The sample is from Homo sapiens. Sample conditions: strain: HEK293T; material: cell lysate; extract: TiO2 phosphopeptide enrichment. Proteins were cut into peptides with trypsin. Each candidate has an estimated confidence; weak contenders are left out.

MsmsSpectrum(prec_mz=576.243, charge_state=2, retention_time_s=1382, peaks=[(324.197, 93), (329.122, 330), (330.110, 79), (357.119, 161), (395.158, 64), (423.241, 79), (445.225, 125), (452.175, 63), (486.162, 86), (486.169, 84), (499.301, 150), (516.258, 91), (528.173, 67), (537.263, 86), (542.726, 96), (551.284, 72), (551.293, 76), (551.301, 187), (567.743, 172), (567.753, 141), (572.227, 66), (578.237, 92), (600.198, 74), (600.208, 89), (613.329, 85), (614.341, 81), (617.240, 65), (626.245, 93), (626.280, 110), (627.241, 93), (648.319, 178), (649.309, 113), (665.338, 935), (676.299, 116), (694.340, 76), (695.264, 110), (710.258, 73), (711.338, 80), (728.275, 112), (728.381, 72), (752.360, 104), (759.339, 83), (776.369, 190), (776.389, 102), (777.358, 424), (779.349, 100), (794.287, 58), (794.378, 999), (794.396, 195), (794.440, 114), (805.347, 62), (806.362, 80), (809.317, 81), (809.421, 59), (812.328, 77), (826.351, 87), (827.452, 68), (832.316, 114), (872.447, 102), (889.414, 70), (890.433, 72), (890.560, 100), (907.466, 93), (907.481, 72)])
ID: [Gln->pyro-Glu]-QDVDNAS[Phospho]LAR 90%
Monoisotopic mass: 1150.4656 Da
Bonds covered: 2 of 9
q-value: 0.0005
Protein's organism: Homo sapiens
Precursor neutral mass: 1150.471 Da
Interpreted peaks:
y7	826.351
b6	626.245
y5-H3PO4	499.301
y7-H3PO4	728.381
y7-NH3	809.317
y8-H3PO4	827.452
b7-H3PO4	695.264